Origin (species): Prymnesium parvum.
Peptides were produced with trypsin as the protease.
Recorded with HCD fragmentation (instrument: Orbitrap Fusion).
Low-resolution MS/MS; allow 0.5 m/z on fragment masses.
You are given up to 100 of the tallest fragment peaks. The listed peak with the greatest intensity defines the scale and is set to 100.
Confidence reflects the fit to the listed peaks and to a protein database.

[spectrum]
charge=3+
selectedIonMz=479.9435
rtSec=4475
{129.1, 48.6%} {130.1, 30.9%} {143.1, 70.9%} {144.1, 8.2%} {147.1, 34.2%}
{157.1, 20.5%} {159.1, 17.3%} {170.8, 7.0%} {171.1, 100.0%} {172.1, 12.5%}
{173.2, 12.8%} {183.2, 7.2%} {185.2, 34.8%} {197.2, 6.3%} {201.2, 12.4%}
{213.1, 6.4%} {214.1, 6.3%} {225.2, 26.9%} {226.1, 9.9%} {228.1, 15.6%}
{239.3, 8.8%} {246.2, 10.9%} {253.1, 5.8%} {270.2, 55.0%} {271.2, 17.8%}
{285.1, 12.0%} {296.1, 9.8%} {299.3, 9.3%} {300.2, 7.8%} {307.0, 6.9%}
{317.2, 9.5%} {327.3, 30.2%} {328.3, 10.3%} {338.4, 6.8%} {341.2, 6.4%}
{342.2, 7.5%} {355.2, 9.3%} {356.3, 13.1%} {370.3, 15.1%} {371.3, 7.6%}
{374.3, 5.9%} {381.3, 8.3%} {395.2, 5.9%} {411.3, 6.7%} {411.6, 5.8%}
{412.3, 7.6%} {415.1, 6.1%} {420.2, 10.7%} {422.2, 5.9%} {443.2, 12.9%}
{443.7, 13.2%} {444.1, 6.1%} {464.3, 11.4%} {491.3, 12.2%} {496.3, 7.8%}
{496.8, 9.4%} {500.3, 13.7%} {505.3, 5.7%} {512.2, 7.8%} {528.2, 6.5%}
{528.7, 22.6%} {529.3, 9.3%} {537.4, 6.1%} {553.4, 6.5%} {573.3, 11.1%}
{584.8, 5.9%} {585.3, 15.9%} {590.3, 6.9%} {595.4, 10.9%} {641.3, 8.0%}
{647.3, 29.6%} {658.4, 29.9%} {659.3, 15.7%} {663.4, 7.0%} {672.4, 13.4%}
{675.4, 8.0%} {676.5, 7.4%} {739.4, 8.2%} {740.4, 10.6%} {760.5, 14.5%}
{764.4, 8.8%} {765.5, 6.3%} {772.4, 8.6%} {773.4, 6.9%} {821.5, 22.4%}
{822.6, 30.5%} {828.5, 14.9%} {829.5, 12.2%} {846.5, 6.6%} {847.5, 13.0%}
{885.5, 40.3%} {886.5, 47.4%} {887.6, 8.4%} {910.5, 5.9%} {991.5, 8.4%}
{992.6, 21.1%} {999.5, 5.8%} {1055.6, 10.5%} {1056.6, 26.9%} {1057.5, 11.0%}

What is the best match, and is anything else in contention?
IGVIGLGGLGHM[+15.9949]AVK (99%)

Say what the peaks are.
b2 (171.1); a2 (143.1); b3 (270.2); y1-H2O (129.1); y9 (885.5); y1 (147.1); y6 (658.4); y3++ (159.1); y6 M+1 (659.3); y8 (828.5); y9++ (443.2); y4 (464.3); y2 (246.2); y11 (1055.6); y3 (317.2); y3-H2O (299.3); y6-NH3 (641.3); a5 (412.3); b6 (553.4); b5-H2O (422.2); y12++ (584.8)

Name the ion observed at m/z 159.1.
The peak at m/z 159.1 is the ion y3++, which here means the last 3 residues (AVK), charge 2+.